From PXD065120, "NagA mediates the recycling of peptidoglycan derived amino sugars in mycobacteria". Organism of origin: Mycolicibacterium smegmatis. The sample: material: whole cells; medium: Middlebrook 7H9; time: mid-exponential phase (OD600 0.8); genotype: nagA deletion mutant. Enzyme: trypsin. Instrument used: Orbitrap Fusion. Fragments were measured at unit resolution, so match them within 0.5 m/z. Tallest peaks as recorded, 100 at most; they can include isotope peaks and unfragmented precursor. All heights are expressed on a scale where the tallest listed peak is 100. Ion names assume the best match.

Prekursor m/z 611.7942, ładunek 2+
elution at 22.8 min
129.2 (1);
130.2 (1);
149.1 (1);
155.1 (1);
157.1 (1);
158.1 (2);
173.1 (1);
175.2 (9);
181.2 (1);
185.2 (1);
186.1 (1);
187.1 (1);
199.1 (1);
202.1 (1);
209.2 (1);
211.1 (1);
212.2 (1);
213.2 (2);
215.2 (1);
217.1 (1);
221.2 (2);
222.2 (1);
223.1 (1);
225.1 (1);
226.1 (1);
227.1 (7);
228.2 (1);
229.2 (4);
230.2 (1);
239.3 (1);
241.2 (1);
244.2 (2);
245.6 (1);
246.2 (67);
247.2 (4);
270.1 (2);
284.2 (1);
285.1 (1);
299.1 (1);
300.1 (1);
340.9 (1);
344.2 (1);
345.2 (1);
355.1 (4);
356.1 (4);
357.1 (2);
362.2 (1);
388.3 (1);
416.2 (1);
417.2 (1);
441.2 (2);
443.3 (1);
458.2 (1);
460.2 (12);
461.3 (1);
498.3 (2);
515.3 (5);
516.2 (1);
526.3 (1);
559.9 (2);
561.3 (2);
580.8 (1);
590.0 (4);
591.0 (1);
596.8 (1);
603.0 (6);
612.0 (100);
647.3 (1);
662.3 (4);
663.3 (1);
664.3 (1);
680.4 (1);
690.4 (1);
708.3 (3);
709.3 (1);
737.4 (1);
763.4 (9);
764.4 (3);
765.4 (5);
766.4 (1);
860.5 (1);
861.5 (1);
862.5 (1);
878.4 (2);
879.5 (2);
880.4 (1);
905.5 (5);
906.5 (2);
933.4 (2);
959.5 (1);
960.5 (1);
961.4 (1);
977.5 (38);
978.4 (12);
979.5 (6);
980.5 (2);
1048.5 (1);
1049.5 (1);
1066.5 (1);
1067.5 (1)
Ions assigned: 246.2 is y2; 977.5 is b9; 460.2 is b4; 978.4 is b9 13C; 175.2 is y1; 763.4 is y7; 227.1 is b2-NH3; 979.5 is y9; 603.0 is precursor-H2O++; 765.4 is b7; 515.3 is y5; 662.3 is y6; 229.2 is y2-NH3; 708.3 is b6; 764.4 is y7 13C; 878.4 is y8; 158.1 is y1-NH3; 244.2 is b2; 498.3 is y5-NH3; 561.3 is b5; 441.2 is y4-NH3; 980.5 is y9 13C; 458.2 is y4; 461.3 is b4 13C; 766.4 is b7 13C; 516.2 is y5 13C; 663.3 is y6 13C; 709.3 is b6 13C
Peptide matches: {"SRTDTFGPDAR": "almost certain, 99%"}
Mods: none; Formula: C50H79N17O19; Mass error: +0.0 ppm; Intensity explained: 54%; Bonds covered: 8 of 10; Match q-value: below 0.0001; From protein: Proteasome subunit beta (prcB, A0QZ47); Protein positions: 284-294; Taxon: Mycolicibacterium smegmatis; Measured neutral mass: 1221.574 Da